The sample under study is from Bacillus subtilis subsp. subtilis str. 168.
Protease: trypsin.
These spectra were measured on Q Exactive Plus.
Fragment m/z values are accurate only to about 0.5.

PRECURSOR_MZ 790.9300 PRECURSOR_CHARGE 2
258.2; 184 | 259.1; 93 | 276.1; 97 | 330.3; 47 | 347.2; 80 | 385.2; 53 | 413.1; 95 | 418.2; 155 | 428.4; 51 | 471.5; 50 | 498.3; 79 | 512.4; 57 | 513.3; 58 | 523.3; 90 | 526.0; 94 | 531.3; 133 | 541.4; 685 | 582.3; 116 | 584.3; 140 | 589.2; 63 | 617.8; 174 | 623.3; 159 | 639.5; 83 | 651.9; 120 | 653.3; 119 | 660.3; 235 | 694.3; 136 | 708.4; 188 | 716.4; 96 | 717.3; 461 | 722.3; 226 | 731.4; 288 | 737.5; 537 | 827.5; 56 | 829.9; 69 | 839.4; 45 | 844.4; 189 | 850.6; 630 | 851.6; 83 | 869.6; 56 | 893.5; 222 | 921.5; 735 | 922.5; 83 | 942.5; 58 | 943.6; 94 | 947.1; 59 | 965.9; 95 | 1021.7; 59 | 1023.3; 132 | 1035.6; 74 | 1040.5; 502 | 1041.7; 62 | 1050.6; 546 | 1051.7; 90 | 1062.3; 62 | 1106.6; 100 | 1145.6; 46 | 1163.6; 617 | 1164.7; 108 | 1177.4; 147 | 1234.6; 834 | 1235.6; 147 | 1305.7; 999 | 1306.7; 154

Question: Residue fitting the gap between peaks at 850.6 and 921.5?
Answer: For a gap of 70.9, the match is alanine (A), with residue mass 71.0.

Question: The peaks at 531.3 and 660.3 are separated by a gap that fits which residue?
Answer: Measured gap 129.0 versus residue mass 129.0: a match to glutamate (E).

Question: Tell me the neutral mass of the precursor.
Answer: 1579.845 Da, calculated as (m/z − 1.00728) × 2.

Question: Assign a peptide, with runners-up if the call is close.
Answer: KPDSLPVLAELAAQE
Estimated probability: 99%
Other contenders: nothing close

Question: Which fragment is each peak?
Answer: 258.2: y_2-H2O; 276.1: y_2; 347.2: y_3; 418.2: y_4; 523.3: b_5-H2O; 526.0: b_10++; 531.3: y_5; 541.4: b_5; 582.3: b_11++; 653.3: b_13++; 660.3: y_6; 717.3: b_14++; 731.4: y_7; 737.5: b_7; 827.5: y_8-NH3; 844.4: y_8; 850.6: b_8; 851.6: b_8 M+1; 893.5: a_9; 921.5: b_9; 922.5: b_9 M+1; 943.6: y_9; 1040.5: y_10; 1050.6: b_10; 1051.7: b_10 M+1; 1145.6: b_11-H2O; 1163.6: b_11; 1164.7: b_11 M+1; 1234.6: b_12; 1235.6: b_12 M+1; 1305.7: b_13; 1306.7: b_13 M+1

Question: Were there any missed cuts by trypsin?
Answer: None were missed.